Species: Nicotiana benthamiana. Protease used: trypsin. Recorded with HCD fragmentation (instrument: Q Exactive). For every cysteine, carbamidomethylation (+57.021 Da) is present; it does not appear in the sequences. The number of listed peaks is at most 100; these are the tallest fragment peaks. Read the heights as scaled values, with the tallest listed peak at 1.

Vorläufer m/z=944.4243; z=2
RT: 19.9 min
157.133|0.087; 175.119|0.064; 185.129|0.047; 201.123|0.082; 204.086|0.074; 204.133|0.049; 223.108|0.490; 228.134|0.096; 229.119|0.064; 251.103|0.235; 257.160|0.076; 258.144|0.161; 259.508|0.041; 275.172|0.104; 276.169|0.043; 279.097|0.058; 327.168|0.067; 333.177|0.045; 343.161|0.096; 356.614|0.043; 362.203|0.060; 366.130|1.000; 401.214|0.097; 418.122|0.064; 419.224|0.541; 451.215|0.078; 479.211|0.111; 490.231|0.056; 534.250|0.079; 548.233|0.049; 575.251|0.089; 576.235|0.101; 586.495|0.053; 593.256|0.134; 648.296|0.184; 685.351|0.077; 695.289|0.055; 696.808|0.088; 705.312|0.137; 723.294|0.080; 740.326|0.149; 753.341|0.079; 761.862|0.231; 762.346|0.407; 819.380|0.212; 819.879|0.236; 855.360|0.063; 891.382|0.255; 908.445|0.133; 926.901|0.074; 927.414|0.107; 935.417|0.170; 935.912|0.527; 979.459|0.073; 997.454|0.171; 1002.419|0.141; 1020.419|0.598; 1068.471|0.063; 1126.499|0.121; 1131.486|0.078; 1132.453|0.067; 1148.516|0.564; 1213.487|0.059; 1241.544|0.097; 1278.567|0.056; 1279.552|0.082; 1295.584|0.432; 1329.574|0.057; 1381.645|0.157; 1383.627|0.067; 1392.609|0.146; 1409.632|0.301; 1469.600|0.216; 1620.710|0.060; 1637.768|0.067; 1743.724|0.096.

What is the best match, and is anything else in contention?
SYDLNFKEENNDGSQK
Confidence: firm

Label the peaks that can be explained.
201.123	int. DL-CO
223.108	a2+
228.134	int. LN
229.119	int. DL
251.103	b2+
257.160	y2-H2O+
258.144	y2-NH3+
275.172	y2+
276.169	int. FK
279.097	int. YD
343.161	int. DLN
362.203	y3+
366.130	b3+
401.214	y4-H2O+
419.224	y4+
451.215	a4+
479.211	b4+
490.231	b8-H2O++
534.250	y5+
575.251	b5-H2O+
576.235	b5-NH3+
593.256	b5+
648.296	y6+
696.808	y12-NH3++
705.312	y12++
723.294	b6-NH3+
740.326	b6+
753.341	y13-NH3++
761.862	y13++
762.346	y7+
819.380	y14++
819.879	y14++ iso1
891.382	y8+
935.417	precursor-H2O++
935.912	precursor-NH3++
979.459	b8-H2O+
997.454	b8+
1002.419	y9-H2O+
1020.419	y9+
1126.499	b9+
1131.486	y10-NH3+
1148.516	y10+
1278.567	y11-NH3+
1295.584	y11+
1392.609	y12-NH3+
1409.632	y12+
1469.600	b12+
1620.710	y14-NH3+
1637.768	y14+

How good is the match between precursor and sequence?
That is an error of +3.1 ppm, since the calculated m/z is 944.4214.

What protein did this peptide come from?
phosphopyruvate hydratase (LOC104215959, A0A1U7VQN7, Nicotiana sylvestris), residues 262 to 277 (not unique: other genes encoding it, 1).